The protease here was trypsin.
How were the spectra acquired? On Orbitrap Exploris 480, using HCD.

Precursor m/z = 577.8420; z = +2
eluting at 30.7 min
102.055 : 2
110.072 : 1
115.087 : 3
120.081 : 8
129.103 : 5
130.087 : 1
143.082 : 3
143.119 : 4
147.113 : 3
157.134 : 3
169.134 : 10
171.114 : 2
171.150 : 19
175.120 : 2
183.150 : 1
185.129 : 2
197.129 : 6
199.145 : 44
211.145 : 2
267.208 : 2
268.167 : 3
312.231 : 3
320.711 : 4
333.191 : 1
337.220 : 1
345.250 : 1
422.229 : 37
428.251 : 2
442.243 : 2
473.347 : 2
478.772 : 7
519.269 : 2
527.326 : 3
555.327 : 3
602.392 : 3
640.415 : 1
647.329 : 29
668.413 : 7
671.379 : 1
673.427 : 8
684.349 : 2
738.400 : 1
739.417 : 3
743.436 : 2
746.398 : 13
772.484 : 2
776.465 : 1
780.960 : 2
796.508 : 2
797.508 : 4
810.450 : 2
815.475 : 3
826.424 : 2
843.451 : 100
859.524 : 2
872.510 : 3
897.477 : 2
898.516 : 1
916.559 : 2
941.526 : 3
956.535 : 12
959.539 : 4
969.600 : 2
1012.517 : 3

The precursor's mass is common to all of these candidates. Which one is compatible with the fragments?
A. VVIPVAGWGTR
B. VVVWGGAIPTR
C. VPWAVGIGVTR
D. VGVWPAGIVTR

The answer is A.

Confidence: very strong
Marked peaks: 143.119: int(VA-CO) | 169.134: int(PV-CO) | 171.114: int(VA) | 171.150: a2 | 175.120: y1 | 183.150: int(IP-CO) | 197.129: int(PV) | 199.145: b2 | 211.145: int(IP) | 268.167: int(PVA) | 312.231: b3 | 333.191: y3 | 422.229: y8^2 | 478.772: y9^2 | 519.269: y4 | 647.329: y6 | 746.398: y7 | 826.424: y8-NH3 | 843.451: y8 | 956.535: y9